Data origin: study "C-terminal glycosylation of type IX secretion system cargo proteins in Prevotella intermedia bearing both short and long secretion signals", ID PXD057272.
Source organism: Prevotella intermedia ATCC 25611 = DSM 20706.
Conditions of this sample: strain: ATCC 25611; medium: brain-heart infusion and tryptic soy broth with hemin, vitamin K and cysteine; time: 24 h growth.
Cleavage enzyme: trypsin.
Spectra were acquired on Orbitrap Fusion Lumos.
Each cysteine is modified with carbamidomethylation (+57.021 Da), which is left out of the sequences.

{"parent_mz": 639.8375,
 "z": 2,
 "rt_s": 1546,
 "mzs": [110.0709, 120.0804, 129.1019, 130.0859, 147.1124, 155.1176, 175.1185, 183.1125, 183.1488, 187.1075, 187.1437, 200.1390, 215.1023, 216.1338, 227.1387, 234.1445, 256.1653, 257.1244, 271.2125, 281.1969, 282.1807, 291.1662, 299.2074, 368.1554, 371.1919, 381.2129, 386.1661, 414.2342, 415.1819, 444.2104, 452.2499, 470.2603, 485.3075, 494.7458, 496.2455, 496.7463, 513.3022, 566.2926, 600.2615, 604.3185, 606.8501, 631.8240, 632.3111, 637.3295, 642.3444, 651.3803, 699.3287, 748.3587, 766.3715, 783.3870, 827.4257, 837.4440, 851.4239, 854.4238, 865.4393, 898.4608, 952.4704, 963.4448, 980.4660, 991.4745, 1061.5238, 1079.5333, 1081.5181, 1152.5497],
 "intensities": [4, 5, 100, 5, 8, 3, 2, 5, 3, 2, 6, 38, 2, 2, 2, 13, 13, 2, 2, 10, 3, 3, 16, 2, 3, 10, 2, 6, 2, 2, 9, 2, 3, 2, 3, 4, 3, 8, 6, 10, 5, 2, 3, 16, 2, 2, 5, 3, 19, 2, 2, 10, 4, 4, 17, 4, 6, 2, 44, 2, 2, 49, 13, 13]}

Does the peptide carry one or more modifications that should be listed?
No, there is none to report.

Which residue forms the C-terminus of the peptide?
Lysine (K).

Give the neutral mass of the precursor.
Neutral mass = 2 × (m/z − 1.00728) = 1277.660 Da.

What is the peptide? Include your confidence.
AKVDVEANAFSK (confidence 99%)

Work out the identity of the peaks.
immonium F = 120.0804, y1-H2O = 129.1019, y1-NH3 = 130.0859, y1 = 147.1124, b2-NH3 = 183.1125, internal VD-CO = 187.1075, b2 = 200.1390, internal VD = 215.1023, y2-H2O = 216.1338, y2 = 234.1445, internal ANA = 257.1244, a3 = 271.2125, b3-H2O = 281.1969, b3-NH3 = 282.1807, b3 = 299.2074, y3 = 381.2129, internal EANA = 386.1661, b4 = 414.2342, internal DVEA = 415.1819, y4 = 452.2499, a5 = 485.3075, b5 = 513.3022, y5 = 566.2926, y11 2+ = 604.3185, y6 = 637.3295, b6 = 642.3444, y7-H2O = 748.3587, y7 = 766.3715, b8 = 827.4257, y8 = 865.4393, b9 = 898.4608, y9-NH3 = 963.4448, y9 = 980.4660, y10-H2O = 1061.5238, y10 = 1079.5333
Likely also present: KAEDGELYISR [z=2] - y1 = 175.1185, b4 = 444.2104, y5 = 651.3803, y7 = 837.4440, y8 = 952.4704, y9 = 1081.5181, y10 = 1152.5497